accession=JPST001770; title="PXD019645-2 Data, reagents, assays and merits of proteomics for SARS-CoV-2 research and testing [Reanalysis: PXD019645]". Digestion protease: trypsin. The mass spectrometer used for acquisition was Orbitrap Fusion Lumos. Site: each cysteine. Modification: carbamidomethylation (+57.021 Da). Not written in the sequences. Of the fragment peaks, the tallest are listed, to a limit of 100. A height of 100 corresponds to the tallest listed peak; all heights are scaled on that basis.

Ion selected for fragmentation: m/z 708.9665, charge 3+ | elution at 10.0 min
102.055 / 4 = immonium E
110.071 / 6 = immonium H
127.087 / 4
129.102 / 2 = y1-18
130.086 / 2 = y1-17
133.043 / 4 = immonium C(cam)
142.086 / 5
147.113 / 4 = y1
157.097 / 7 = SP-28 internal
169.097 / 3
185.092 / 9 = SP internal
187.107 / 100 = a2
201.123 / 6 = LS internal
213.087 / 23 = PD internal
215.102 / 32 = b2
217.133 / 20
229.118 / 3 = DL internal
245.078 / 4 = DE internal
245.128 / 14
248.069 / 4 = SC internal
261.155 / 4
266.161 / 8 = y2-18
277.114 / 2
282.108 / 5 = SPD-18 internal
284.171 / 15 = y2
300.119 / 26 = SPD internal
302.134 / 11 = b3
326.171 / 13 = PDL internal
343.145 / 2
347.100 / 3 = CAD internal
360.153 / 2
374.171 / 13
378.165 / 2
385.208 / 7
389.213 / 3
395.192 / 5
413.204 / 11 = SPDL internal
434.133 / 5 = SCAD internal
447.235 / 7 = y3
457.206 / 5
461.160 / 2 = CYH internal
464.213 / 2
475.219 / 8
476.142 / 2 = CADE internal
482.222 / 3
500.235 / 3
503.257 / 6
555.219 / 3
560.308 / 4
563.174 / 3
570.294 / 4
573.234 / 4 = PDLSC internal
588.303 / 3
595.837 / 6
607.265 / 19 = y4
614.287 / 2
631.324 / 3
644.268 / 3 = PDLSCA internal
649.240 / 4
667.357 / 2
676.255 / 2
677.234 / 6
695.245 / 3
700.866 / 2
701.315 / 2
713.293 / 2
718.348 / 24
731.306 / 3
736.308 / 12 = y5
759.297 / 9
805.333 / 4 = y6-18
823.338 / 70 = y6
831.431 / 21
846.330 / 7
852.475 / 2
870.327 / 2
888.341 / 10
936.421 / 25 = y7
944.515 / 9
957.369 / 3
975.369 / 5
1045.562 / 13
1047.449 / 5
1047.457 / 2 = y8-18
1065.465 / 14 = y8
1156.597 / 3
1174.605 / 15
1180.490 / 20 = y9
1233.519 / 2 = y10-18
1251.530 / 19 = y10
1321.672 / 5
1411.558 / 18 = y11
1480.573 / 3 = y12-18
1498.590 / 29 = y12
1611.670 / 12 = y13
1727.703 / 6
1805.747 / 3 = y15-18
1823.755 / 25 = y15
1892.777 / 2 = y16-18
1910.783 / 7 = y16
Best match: DVSPDLSCADEISECYHK [99%]
PTMs: only the fixed ones | Molecular formula: C87H133N23O35S2 | Precursor error: +0.0 ppm | Explained intensity: 67% | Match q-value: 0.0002 | Measured neutral mass: 2123.878 Da | Stretches of unproven order: D1-V2, P4-D5